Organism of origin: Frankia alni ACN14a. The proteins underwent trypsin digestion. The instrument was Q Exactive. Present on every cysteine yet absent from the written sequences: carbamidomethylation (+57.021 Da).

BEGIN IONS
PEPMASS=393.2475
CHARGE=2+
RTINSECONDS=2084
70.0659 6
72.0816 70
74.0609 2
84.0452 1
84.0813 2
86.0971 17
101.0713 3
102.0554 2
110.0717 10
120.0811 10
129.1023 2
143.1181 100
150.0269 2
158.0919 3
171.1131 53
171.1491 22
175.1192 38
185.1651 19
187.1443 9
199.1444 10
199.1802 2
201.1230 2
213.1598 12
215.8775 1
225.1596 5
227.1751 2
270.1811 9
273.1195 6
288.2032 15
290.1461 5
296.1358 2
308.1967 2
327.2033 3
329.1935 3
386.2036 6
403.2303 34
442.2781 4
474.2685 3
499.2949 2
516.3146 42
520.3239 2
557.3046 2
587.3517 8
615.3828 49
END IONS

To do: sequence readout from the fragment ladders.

The precursor has m/z 393.2475 and charge 2+, which gives a neutral mass of 784.480 Da.

y series, C-terminal residue first, counted from water plus a proton (19.018):
y1 175.1192: +156.1014 = R
y2 290.1461: +115.0269 = D
y3 403.2303: +113.0842 = L/I
y4 516.3146: +113.0843 = L/I
y5 615.3828: +99.0682 = V
From the last y ion to the whole peptide (MH+): 170.10 = a gap (could be A + V, or G + L/I, in either order)

b series | from N-terminus | start H+ (1.007):
b2 171.1131: +170.1058 = a gap (could be A + V, or G + L/I, in either order)
b3 270.1811: +99.0680 = V

Together the steps give <gap 170.1058>VLLDR, with each open stretch written as its mass. L stands for leucine or isoleucine, which have the same mass.

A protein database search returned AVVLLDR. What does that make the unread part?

170.1058 = AV (calculated 170.106)
Calculated mass 784.481 Da; observed 784.480 Da.

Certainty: secure, 99%
Peak annotations:
y1	175.1192
y2	290.1461
y3	403.2303
y4	516.3146
y5	615.3828
y5^2	308.1967
b2	171.1131
b3	270.1811
y1-NH3	158.0919
y2-NH3	273.1195
y3-NH3	386.2036
a2	143.1181
VV-CO internal	171.1491
VL-CO internal	185.1651
VV internal	199.1444
LL-CO internal	199.1802
VL internal	213.1598
LL internal	227.1751
V immonium	72.0816
L/I immonium	86.0971